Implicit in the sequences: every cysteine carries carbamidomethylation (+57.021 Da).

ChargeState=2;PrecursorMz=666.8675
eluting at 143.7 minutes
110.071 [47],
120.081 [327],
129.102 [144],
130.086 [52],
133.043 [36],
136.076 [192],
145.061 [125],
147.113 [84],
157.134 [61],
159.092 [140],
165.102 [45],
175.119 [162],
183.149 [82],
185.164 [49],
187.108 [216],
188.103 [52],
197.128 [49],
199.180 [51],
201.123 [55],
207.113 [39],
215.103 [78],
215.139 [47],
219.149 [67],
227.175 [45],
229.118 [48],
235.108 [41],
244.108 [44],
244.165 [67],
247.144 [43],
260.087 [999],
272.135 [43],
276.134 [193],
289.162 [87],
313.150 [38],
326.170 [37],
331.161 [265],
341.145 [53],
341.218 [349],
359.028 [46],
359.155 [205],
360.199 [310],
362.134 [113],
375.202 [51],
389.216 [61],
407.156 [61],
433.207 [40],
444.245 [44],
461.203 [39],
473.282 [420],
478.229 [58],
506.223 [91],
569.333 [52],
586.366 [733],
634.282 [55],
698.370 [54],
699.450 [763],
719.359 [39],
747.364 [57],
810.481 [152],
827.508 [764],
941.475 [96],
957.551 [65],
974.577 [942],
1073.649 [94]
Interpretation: SGDVFQILLANR
Confidence: 50%
Other candidates: SGDVFQLLLANR, probability 50%
Precursor neutral mass: 1331.720 Da
Identified fragments, taking the likeliest candidate:
b3: 260.087
y8: 974.577
y7: 827.508
y6: 699.450
y5: 586.366
y4: 473.282
imm(F): 120.081
y3: 360.199
a4: 331.161
internal-DV-CO: 187.108
b4: 359.155
internal-FQ: 276.134
y1: 175.119
y7-NH3: 810.481
b2: 145.061
y9: 1073.649
b5: 506.223
y2: 289.162
internal-DV: 215.103
internal-VF-CO: 219.149
y8-NH3: 957.551
internal-FQI: 389.216
a5: 478.229
b7: 747.364
b6: 634.282
b4-H2O: 341.145
internal-IL-CO: 199.180
internal-VFQ: 375.202
internal-IL: 227.175
internal-VF: 247.144
y2-NH3: 272.135

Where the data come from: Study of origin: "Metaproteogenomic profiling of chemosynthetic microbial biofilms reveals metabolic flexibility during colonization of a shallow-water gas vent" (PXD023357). Sample details: organism: microbial mat metagenome (Epsilon- and Gammaproteobacteria); material: filamentous microbial biofilm; setting: shallow-water marine gas vent, about 3 m depth; extract: total protein, Laemmli buffer and urea, in-gel trypsin digest; method: label-free nanoLC-MS/MS, C18, Q Exactive HF, data-dependent acquisition. Enzyme used for proteolysis: trypsin.